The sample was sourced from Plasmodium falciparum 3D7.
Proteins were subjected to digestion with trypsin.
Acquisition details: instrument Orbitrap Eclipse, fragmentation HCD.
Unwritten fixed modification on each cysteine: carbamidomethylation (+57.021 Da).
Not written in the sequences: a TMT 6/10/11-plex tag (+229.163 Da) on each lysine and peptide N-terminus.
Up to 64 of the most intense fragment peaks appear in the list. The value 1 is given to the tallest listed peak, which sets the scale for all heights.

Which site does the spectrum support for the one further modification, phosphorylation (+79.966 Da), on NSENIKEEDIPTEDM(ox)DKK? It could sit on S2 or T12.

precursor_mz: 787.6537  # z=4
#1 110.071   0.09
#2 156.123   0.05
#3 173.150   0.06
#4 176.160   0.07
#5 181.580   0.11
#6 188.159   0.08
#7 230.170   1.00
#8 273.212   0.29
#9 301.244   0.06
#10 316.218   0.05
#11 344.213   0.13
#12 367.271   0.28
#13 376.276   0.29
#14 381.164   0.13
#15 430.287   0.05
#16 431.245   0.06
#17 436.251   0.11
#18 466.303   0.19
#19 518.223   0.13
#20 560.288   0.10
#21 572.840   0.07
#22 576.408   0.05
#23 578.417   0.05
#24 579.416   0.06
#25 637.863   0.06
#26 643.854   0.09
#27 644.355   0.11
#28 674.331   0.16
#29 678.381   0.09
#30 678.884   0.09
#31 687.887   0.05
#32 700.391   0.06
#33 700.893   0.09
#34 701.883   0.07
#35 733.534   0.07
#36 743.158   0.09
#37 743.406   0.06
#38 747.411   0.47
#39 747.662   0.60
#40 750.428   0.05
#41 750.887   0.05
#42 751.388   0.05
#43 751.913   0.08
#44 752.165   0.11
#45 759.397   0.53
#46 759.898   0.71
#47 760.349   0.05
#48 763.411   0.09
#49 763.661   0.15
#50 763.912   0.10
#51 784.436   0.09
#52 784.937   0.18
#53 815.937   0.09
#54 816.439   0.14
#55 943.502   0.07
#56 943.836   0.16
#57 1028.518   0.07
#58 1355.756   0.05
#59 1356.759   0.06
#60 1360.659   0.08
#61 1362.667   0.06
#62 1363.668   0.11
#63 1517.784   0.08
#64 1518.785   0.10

b3 at 560.288, b4 at 674.331 and b9^2 at 759.397 will fit T12 but will not fit S2. The site is T12, that is, NSENIKEEDIPT(ph)EDM(ox)DKK.

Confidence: 0.99
Peaks accounted for: 376.276 (y1); 733.534 (y2); 367.271 (y2^2); 344.213 (b1); 431.245 (b2); 560.288 (b3); 674.331 (b4); 572.840 (b6^2); 701.883 (b8^2); 1517.784 (b9); 759.397 (b9^2); 815.937 (b10^2); 750.887 (b9-17^2); 316.218 (a1); 230.170 (whole tag); 751.388 (b9-17^2+i); 759.898 (b9^2+i); 816.439 (b10^2+i); 1518.785 (b9+i)